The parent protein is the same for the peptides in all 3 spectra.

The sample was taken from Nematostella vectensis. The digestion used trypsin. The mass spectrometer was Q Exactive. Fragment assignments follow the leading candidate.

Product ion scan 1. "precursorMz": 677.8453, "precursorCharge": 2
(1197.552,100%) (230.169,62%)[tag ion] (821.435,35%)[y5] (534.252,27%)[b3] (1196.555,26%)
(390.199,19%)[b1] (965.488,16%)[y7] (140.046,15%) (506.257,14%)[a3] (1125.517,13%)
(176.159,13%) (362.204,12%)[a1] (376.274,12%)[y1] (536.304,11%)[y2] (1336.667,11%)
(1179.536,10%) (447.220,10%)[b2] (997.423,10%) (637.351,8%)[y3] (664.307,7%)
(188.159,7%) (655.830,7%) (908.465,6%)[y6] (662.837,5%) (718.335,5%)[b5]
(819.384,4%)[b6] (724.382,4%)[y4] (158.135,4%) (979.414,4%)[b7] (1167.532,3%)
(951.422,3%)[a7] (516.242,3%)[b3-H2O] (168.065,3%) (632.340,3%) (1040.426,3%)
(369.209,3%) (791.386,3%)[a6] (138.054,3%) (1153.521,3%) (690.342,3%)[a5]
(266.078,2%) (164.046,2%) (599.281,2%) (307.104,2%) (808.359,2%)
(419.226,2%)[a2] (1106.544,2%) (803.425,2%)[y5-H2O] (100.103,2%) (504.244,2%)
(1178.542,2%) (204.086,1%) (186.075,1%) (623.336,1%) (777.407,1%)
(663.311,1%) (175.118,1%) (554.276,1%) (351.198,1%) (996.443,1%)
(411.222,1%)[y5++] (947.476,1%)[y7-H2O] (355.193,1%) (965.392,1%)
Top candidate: (tmt)-C(cam)GSPSTC(cam)K(tmt) [high]

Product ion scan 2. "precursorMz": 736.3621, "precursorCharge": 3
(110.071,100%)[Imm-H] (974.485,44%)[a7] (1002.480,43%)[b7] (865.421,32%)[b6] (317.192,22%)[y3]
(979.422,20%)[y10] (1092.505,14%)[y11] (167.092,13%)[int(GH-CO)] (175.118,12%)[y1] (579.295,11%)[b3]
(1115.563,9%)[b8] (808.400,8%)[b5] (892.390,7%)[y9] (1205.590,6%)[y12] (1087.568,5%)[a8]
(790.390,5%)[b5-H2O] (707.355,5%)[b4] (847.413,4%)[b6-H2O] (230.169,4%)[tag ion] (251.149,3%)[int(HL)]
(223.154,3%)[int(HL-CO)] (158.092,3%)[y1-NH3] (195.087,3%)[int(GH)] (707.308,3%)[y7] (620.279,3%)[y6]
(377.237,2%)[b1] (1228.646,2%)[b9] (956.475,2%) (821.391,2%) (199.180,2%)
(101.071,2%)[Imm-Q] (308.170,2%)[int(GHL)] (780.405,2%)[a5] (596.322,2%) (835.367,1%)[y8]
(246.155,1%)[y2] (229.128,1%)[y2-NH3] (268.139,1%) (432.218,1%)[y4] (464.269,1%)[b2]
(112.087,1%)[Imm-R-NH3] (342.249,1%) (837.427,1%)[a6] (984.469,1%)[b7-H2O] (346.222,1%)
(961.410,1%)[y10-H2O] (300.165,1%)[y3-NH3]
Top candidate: (tmt)-FSDQTGHLISGQSGMDAAR [high]

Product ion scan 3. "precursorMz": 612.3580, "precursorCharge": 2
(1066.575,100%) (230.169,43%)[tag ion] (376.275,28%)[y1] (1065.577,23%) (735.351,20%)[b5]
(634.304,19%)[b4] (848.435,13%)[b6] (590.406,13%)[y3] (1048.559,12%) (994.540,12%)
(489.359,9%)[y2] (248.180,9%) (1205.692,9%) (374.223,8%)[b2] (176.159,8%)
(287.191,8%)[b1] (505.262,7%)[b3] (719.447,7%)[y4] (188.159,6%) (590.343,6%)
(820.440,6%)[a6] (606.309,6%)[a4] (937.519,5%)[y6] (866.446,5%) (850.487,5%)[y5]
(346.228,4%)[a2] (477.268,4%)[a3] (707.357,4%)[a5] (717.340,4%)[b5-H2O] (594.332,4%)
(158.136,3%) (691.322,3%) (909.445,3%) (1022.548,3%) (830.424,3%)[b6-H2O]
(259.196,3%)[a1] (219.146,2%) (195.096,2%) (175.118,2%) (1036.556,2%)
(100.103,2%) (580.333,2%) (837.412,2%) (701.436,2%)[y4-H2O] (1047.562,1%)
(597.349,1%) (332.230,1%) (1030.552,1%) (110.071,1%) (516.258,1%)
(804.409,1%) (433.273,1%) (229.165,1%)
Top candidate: (tmt)-GSMETIK(tmt) [high]

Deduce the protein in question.
VWFC domain-containing protein (NEMVEDRAFT_v1g244261, A7SC95).

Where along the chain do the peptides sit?
FSDQTGHLISGQSGMDAAR (59-77), GSMETIK (142-148), CGSPSTCK (527-534).

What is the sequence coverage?
6% (34 of 569 residues).